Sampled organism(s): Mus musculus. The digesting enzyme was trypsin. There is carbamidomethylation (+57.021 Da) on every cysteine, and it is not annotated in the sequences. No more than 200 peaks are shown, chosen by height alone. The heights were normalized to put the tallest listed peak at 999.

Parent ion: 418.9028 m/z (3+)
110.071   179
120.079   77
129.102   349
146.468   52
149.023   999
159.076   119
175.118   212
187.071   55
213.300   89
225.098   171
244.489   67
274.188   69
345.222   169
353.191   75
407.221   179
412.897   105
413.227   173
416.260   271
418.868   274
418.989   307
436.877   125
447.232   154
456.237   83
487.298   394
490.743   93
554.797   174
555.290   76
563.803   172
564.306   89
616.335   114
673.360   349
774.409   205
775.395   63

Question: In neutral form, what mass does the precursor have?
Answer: Take the m/z, subtract 1.00728, multiply what remains by 3, and you get 1253.687 Da.

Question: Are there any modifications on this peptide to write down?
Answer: No, none to report.

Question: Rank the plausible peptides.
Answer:
- KKSHTGEAAAVR, probability 0.99

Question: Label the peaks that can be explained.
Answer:
y1 175.118
y2 274.188
y3 345.222
y4 416.260
y5 487.298
y6 616.335
y7 673.360
y8 774.409
y9++ 456.237
y11++ 563.803
b2++ 129.102
y10-H2O++ 490.743
y11-H2O++ 554.797
y11-NH3++ 555.290
b9-NH3++ 447.232
parent-H2O+++ 412.897
parent-NH3+++ 413.227
TG internal 159.076
GE internal 187.071
SH internal 225.098
KSH internal 353.191
imm(H) 110.071
y11++ isotope 564.306

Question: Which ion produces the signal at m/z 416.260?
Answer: m/z 416.260 is identified as y4, representing the last 4 residues (AAVR), charge 1+.